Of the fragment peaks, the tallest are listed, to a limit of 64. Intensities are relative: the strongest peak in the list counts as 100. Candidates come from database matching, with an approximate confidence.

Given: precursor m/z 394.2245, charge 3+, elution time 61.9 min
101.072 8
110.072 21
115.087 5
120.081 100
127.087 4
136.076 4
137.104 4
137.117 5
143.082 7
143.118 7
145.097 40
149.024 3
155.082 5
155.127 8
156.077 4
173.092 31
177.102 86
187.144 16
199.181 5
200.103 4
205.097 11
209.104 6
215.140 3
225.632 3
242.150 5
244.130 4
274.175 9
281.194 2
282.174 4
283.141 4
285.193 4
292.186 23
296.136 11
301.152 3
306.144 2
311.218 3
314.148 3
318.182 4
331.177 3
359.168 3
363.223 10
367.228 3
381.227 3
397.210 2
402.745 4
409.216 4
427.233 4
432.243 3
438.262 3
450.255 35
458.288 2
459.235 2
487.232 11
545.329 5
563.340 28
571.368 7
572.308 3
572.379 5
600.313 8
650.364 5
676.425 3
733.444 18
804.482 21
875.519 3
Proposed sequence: GFTAAGILSAHK(+8.01)
P(correct): 0.99
Modifications: a heavy SILAC label on K12
Calculated monoisotopic mass: 1179.6492 Da
Error: +2.1 ppm
Share of listed intensity explained: 82%
Bond coverage: 10 of 11
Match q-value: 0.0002
Protein match: Pyrroline-5-carboxylate reductase 2 (PYCR2, Q96C36)
Taxon: Homo sapiens
Marked peaks: {"120.081": "imm F", "177.102": "a2", "145.097": "int(TA-CO)", "450.255": "y4", "173.092": "int(TA)", "563.340": "y5", "292.186": "y2", "110.072": "imm H", "804.482": "y8", "733.444": "y7", "296.136": "int(SAH)", "487.232": "b6-H2O", "205.097": "b2", "363.223": "y3", "274.175": "y2-H2O", "600.313": "b7-H2O", "155.127": "y1", "143.082": "int(AA)", "209.104": "int(AH)", "137.117": "y1-H2O", "115.087": "int(AA-CO)", "155.082": "int(TA-H2O)", "545.329": "y5-H2O", "242.150": "int(AGI)", "402.745": "y8 2+", "244.130": "int(TAA)", "200.103": "int(AAG)", "282.174": "y5 2+", "301.152": "int(TAAG)", "875.519": "y9", "676.425": "y6", "367.228": "y7 2+", "225.632": "y4 2+", "432.243": "y4-H2O", "438.262": "y9 2+", "359.168": "b4-H2O", "306.144": "b3"}

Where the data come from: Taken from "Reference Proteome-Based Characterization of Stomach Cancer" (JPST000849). The sample was prepared from Homo sapiens. Sample details: strain: SNU-1; material: cells; health: stomach cancer; fraction: fraction 7. Peptides were produced with trypsin as the protease. Spectra were acquired by HCD fragmentation; the instrument was Q Exactive.